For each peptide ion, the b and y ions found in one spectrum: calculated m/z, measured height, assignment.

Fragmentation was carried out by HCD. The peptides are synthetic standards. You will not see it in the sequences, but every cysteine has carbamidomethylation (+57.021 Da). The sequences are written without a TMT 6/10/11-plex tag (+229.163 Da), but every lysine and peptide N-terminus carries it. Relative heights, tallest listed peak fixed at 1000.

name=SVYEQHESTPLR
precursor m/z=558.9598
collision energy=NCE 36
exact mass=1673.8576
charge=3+
(175.119, 360) <y1>
(317.202, 110) <b1>
(385.256, 180) <y3>
(416.271, 380) <b2>
(420.222, 230) <y7++>
(486.303, 100) <y4>
(551.772, 180) <b7++>
(573.336, 870) <y5>
(579.334, 520) <b3>
(595.288, 30) <b8++>
(645.812, 30) <b9++>
(702.378, 1000) <y6>
(708.377, 890) <b4>
(836.435, 820) <b5>
(839.437, 310) <y7>
(967.496, 60) <y8>
(1096.538, 40) <y9>
(1259.601, 30) <y10>

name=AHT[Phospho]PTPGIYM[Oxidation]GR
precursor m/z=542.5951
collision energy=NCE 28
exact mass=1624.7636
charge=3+
(175.119, 20) <y1>
(219.637, 20) <b2++>
(301.207, 30) <b1>
(310.144, 150) <b3++>
(358.670, 40) <b4++>
(379.176, 10) <y3>
(405.202, 1000) <y7++>
(409.194, 140) <b5++>
(438.266, 200) <b2>
(455.726, 20) <y8++>
(486.231, 50) <b7++>
(619.280, 20) <b3>
(655.323, 30) <y5>
(712.345, 100) <y6>
(809.397, 690) <y7>
(817.381, 20) <b5>
(910.445, 10) <y8>
(1007.498, 20) <y9>

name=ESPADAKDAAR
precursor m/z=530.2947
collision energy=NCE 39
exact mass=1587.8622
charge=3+
(175.119, 560) <y1>
(246.156, 30) <y2>
(317.193, 630) <y3>
(359.213, 190) <b1>
(430.761, 1000) <y6++>
(432.220, 20) <y4>
(446.245, 220) <b2>
(488.275, 60) <y7++>
(523.793, 20) <y8++>
(572.320, 200) <y9++>
(579.332, 90) <b7++>
(614.335, 90) <b4>
(615.836, 290) <y10++>
(636.845, 890) <b8++>
(672.364, 250) <b9++>
(707.883, 240) <b10++>
(729.362, 460) <b5>
(800.399, 30) <b6>

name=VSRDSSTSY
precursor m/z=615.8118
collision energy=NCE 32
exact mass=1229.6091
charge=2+
(182.081, 420) <y1>
(269.113, 610) <y2>
(329.239, 160) <b1>
(344.203, 1000) <b4++>
(370.161, 50) <y3>
(387.719, 170) <b5++>
(416.271, 50) <b2>
(431.235, 160) <b6++>
(457.193, 20) <y4>
(481.759, 400) <b7++>
(525.275, 880) <b8++>
(544.225, 20) <y5>
(687.399, 50) <b4>
(815.353, 40) <y7>
(861.463, 50) <b6>
(902.385, 300) <y8>
(962.510, 100) <b7>
(1049.542, 70) <b8>

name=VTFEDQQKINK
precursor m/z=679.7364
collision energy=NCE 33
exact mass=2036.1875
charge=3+
(329.239, 265) <b1>
(376.276, 118) <y1>
(430.286, 88) <b2>
(480.834, 88) <y4++>
(490.319, 177) <y2>
(544.863, 88) <y5++>
(577.355, 59) <b3>
(603.403, 118) <y3>
(608.893, 1000) <y6++>
(666.406, 177) <y7++>
(706.397, 88) <b4>
(717.903, 206) <b8++>
(730.927, 59) <y8++>
(774.445, 147) <b9++>
(804.461, 118) <y9++>
(821.424, 441) <b5>
(831.467, 88) <b10++>
(854.985, 382) <y10++>
(949.483, 29) <b6>

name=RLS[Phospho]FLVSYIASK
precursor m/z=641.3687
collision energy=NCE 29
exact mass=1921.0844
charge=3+
(333.681, 60) <b3++>
(376.276, 310) <y1>
(463.308, 520) <y2>
(463.757, 360) <b5++>
(513.291, 800) <b6++>
(534.345, 1000) <y3>
(556.807, 120) <b7++>
(638.339, 130) <b8++>
(647.429, 470) <y4>
(694.881, 290) <b9++>
(730.399, 180) <b10++>
(810.492, 180) <y5>
(897.524, 470) <y6>
(996.593, 180) <y7>

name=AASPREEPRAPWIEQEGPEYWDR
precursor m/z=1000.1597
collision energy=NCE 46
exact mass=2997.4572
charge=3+
(175.119, 1000) <y1>
(290.146, 100) <y2>
(301.207, 400) <b1>
(356.719, 50) <b5++>
(372.244, 370) <b2>
(421.240, 40) <b6++>
(459.276, 460) <b3>
(476.225, 70) <y3>
(485.761, 90) <b7++>
(556.329, 30) <b4>
(612.338, 40) <b9++>
(639.289, 210) <y4>
(712.430, 40) <b5>
(841.473, 40) <b6>
(865.384, 50) <y6>
(910.486, 50) <b14++>
(922.405, 210) <y7>
(970.516, 120) <b7>
(1014.982, 70) <y16++>
(1067.568, 30) <b8>
(1179.506, 50) <y9>
(1180.595, 20) <b19++>
(1308.549, 30) <y10>

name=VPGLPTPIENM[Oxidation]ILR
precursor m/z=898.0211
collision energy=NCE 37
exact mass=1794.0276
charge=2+
(175.119, 90) <y1>
(288.203, 20) <y2>
(329.239, 1000) <b1>
(401.287, 30) <y3>
(426.291, 20) <b2>
(483.313, 120) <b3>
(501.276, 40) <y8++>
(596.397, 180) <b4>
(600.326, 10) <y10++>
(662.365, 30) <y5>
(733.905, 10) <y13++>
(791.408, 10) <y6>
(794.497, 70) <b6>
(1001.545, 40) <y8>
(1004.634, 10) <b8>
(1133.677, 20) <b9>
(1199.645, 60) <y10>
(1247.720, 10) <b10>
(1466.804, 90) <y13>

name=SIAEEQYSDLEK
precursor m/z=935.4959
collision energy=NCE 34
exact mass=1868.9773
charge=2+
(317.202, 880) <b1>
(376.276, 1000) <y1>
(430.286, 760) <b2>
(501.323, 480) <b3>
(505.318, 390) <y2>
(618.402, 1000) <y3>
(630.366, 590) <b4>
(733.429, 170) <y4>
(759.409, 450) <b5>
(820.461, 340) <y5>
(887.467, 330) <b6>
(983.525, 220) <y6>
(1050.531, 100) <b7>
(1111.583, 120) <y7>
(1137.562, 60) <b8>
(1240.626, 80) <y8>
(1252.589, 240) <b9>
(1365.674, 40) <b10>
(1369.668, 50) <y9>
(1440.706, 50) <y10>